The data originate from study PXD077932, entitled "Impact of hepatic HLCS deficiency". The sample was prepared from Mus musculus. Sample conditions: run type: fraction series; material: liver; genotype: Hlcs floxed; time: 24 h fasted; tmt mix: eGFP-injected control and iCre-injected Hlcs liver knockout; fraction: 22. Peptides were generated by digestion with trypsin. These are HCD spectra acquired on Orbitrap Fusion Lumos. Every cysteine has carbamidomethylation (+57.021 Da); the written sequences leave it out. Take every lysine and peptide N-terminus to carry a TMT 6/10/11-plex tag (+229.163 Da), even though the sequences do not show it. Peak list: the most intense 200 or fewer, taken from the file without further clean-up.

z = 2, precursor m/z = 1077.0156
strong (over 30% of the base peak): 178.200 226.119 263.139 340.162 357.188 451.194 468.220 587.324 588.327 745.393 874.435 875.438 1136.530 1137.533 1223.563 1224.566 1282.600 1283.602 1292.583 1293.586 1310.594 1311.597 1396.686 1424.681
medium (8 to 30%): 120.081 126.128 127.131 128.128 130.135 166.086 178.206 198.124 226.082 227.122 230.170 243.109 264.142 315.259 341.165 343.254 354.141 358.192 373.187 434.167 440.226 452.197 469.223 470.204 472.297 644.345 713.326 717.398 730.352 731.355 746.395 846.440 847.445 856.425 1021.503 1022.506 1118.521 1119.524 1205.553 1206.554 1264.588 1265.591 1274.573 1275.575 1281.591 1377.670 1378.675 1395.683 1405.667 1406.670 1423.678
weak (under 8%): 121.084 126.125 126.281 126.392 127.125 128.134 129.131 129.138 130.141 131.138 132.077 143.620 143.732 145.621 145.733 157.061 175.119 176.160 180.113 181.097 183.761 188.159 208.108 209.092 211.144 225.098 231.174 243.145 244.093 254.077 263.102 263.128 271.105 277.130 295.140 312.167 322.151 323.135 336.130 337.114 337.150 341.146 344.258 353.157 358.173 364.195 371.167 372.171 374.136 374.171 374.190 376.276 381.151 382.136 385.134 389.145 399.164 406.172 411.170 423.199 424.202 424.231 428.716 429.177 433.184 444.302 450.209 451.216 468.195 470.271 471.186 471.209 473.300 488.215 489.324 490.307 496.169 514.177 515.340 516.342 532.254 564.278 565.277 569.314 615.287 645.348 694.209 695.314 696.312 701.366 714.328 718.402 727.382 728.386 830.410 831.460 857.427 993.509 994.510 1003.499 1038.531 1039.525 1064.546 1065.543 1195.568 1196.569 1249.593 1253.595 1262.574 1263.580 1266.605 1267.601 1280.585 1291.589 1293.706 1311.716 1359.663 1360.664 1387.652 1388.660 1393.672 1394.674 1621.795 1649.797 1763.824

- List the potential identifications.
  1) LEDGTEFDSSLPQNQPF (prob. 99%)

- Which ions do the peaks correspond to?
  * 587.324 = b3
* 1137.533 = b8 isotope
* 263.139 = y2
* 1293.586 = b10-18 isotope
* 1136.530 = b8
* 1311.597 = b10 isotope
* 874.435 = b6
* 468.220 = internal PQNQ
* 1292.583 = b10-18
* 1310.594 = b10
* 875.438 = b6 isotope
* 1224.566 = b9 isotope
* 340.162 = internal PQN
* 1283.602 = a10 isotope
* 1396.686 = a11 isotope
* 1223.563 = b9
* 1282.600 = a10
* 588.327 = b3 isotope
* 1424.681 = b11 isotope
* 745.393 = b5
* 472.297 = b2
* 1406.670 = b11-18 isotope
* 230.170 = whole tag
* 1021.503 = b7
* 1423.678 = b11
* 126.128 = reporter
* 343.254 = b1
* 1395.683 = a11
* 373.187 = y3-18
* 128.128 = reporter
* 1022.506 = b7 isotope
* 130.135 = reporter
* 1405.667 = b11-18
* 1206.554 = b9-18 isotope
* 846.440 = a6
* 469.223 = internal PQNQ isotope
* 264.142 = y2 isotope
* 120.081 = immonium F
* 644.345 = b4
* 1205.553 = b9-18
* 746.395 = b5 isotope
* 166.086 = y1
* 717.398 = a5
* 730.352 = y6
* 856.425 = b6-18
* 713.326 = y6-17
* 315.259 = a1
* 1118.521 = b8-18
* 1119.524 = b8-18 isotope
* 341.165 = internal PQN isotope
* 127.131 = reporter
* 847.445 = a6 isotope
* 731.355 = y6 isotope
* 1195.568 = a9
* 371.167 = internal QNQ
* 993.509 = a7
* 130.141 = reporter
* 727.382 = b5-18
* 129.131 = reporter
* 994.510 = a7 isotope
* 1196.569 = a9 isotope
* 128.134 = reporter
* 129.138 = reporter
* 473.300 = b2 isotope
* 645.348 = b4 isotope
* 444.302 = a2
* 714.328 = y6-17 isotope
* 718.402 = a5 isotope
* 131.138 = reporter
* 344.258 = b1 isotope
* 127.125 = reporter
* 1263.580 = y11-17 isotope
* 374.171 = y3-17
* 488.215 = y4-17
* 565.277 = internal PQNQP
* 857.427 = b6-18 isotope
* 1262.574 = y11-17
* 231.174 = whole tag isotope
* 728.386 = b5-18 isotope
* 374.190 = y3-18 isotope
* 569.314 = b3-18
* 372.171 = internal QNQ isotope
* 1003.499 = b7-18
* 121.084 = immonium F isotope
* 126.125 = reporter

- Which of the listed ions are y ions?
  y1, y2 and y6.

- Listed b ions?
  b1, b2, b3, b4, b5, b6, b7, b8, b9, b10 and b11.

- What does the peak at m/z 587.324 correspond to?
  The ion b3 accounts for m/z 587.324: the first 3 residues (LED), charge 1+.

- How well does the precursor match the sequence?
  Theoretical m/z = 1077.0154, thus error = +0.1 ppm.